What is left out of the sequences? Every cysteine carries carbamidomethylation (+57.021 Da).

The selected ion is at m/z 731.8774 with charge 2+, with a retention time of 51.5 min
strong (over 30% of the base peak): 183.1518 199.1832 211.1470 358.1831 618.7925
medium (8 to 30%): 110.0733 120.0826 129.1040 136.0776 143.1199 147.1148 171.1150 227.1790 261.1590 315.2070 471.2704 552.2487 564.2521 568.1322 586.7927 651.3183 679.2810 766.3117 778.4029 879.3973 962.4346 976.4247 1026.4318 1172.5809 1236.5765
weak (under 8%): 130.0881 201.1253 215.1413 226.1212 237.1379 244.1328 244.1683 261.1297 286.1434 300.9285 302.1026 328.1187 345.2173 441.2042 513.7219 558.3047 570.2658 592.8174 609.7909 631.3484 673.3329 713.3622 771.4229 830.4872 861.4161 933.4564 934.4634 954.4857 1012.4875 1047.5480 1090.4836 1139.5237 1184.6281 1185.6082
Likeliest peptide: LIPLM[+15.9949]ISN[+0.9840]GMDNK, probability 99%
Formula: C62H107N15O21S2 | Calculated mass: 1461.7207 Da | Intensity explained: 69% | Bond coverage: 9 of 12 | Protein match: dTDP-glucose 4,6-dehydratase (rfbB, A0AAW9K6B7) | Position in protein: 190-202 | Stretches of unproven order: G9-D11
Marked peaks:
618.7925	y11++
199.1832	a2
358.1831	int. PLM[+15.9949]
183.1518	int. IP-CO
211.1470	int. IP
766.3117	y7
1026.4318	y9
261.1590	y2
879.3973	y8
129.1040	y1-H2O
1236.5765	y11
564.2521	y5
586.7927	y11-CH4SO++
679.2810	y6
147.1148	y1
227.1790	b2
471.2704	int. IPLM[+15.9949]
1172.5809	y11-CH4SO
962.4346	y9-CH4SO
130.0881	y1-NH3
1139.5237	y10
201.1253	int. IS
570.2658	y10++
244.1328	y2-NH3
558.3047	int. PLM[+15.9949]IS
261.1297	int. LM[+15.9949]
673.3329	int. PLM[+15.9949]ISN[+0.9840]
513.7219	y9++
609.7909	y11-H2O++

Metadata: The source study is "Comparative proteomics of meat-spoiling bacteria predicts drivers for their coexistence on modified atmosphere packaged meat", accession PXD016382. Sample conditions: material: bacterial cells; medium: meat simulation medium; time: exponential growth phase. The enzyme used for digestion was trypsin. Instrument: Q Exactive HF-X, HCD.